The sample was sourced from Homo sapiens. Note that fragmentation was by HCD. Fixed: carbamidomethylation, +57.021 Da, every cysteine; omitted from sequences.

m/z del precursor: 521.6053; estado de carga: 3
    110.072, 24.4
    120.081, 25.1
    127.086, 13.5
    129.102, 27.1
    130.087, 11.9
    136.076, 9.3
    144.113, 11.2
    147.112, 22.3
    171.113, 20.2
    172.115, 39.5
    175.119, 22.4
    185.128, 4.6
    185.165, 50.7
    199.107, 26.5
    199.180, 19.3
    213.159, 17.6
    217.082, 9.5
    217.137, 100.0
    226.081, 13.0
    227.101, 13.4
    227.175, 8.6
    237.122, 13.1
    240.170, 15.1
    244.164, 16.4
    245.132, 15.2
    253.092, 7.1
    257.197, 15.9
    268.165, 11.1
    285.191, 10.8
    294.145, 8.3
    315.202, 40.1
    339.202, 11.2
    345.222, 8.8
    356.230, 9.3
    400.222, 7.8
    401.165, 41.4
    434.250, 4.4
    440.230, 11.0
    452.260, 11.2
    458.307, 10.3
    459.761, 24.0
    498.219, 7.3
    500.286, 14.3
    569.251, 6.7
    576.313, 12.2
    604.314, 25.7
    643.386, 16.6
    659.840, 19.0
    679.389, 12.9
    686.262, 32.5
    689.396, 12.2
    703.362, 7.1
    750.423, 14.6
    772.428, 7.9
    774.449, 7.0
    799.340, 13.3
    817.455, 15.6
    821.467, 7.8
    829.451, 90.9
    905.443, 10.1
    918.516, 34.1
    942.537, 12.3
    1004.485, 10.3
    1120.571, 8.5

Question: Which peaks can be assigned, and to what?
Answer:
| m/z | ion |
|---|---|
| 110.072 | immonium H |
| 129.102 | y1-H2O |
| 130.087 | y1-NH3 |
| 147.112 | y1 |
| 217.137 | a2 |
| 245.132 | b2 |
| 315.202 | y3 |
| 401.165 | internal PTSD |
| 434.250 | y4-H2O |
| 440.230 | y13 3+ |
| 452.260 | y4 |
| 459.761 | y9 2+ |
| 498.219 | internal PTSDP |
| 659.840 | y13 2+ |
| 679.389 | y6 |
| 750.423 | y7 |
| 821.467 | y8 |
| 918.516 | y9 |
| 1120.571 | y11 |

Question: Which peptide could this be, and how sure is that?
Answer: MIPTSDPAANLHPAK
Confidence: 0.99
Next best: none